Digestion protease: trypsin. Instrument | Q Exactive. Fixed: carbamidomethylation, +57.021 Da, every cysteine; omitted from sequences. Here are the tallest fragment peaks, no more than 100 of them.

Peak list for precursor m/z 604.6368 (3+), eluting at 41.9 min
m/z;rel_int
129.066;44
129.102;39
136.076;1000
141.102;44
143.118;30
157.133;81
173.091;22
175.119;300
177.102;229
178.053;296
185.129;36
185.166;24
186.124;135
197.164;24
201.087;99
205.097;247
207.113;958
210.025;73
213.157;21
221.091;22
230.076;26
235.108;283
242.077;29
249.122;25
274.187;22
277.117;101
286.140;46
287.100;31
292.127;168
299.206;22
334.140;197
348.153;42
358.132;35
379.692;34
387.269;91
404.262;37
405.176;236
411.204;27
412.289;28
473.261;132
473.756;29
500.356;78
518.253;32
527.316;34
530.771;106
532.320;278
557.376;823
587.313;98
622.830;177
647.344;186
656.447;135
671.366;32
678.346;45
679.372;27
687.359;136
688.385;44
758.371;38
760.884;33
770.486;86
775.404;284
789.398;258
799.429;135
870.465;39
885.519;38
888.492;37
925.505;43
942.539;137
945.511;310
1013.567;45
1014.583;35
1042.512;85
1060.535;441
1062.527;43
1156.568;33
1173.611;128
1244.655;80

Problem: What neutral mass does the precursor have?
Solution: A neutral mass of 1810.889 Da follows from (m/z − 1.00728) × 3.

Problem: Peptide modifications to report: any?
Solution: No, none.

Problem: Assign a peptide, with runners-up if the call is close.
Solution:
1. AYGFEAIDGLQDGATKR: 0.99

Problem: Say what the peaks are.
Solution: GA internal 129.066 | imm Y 136.076 | AI-CO internal 157.133 | AT internal 173.091 | y1 175.119 | GF-CO internal 177.102 | AI internal 185.129 | EA internal 201.087 | GF internal 205.097 | a2 207.113 | YG internal 221.091 | b2 235.108 | FE-CO internal 249.122 | FE internal 277.117 | IDG internal 286.140 | b3 292.127 | GFE internal 334.140 | FEA internal 348.153 | y7-NH3++ 379.692 | y3 404.262 | GFEA internal 405.176 | y9++ 473.261 | y10++ 530.771 | y5 532.320 | y11++ 587.313 | y12++ 622.830 | y6 647.344 | y13-H2O++ 678.346 | y13++ 687.359 | y7-NH3 758.371 | y14++ 760.884 | y7 775.404 | y15++ 789.398 | y8-H2O 870.465 | y8 888.492 | y9 945.511 | y10-H2O 1042.512 | y10 1060.535 | y11 1173.611 | y12 1244.655

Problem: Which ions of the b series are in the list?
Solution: b2 and b3.

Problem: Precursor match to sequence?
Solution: We calculate m/z 604.6356, so the error is +2.0 ppm.